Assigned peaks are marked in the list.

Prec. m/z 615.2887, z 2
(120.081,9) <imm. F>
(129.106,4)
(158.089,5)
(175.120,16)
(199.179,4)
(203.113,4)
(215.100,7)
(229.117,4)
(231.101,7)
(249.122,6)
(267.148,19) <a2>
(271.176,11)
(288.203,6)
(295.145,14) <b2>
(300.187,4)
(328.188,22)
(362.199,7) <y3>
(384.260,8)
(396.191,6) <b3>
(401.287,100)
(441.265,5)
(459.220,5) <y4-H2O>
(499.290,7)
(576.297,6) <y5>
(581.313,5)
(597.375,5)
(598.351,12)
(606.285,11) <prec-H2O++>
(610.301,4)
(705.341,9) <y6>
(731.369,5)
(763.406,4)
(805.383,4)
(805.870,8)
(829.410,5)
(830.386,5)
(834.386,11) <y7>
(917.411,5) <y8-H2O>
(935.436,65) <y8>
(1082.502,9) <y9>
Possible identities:
#1 FFTEEVDSQK 99%
Modifications: none
Chemical formula: C55H80N12O20
Explained intensity: 39%
Bonds covered: 6 of 9

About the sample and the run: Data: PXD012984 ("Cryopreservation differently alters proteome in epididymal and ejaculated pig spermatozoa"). The sample under study is from Sus scrofa domesticus. Experimental condition: material: spermatozoa. Protease used: trypsin. The experiment used TripleTOF 5600 as its mass spectrometer.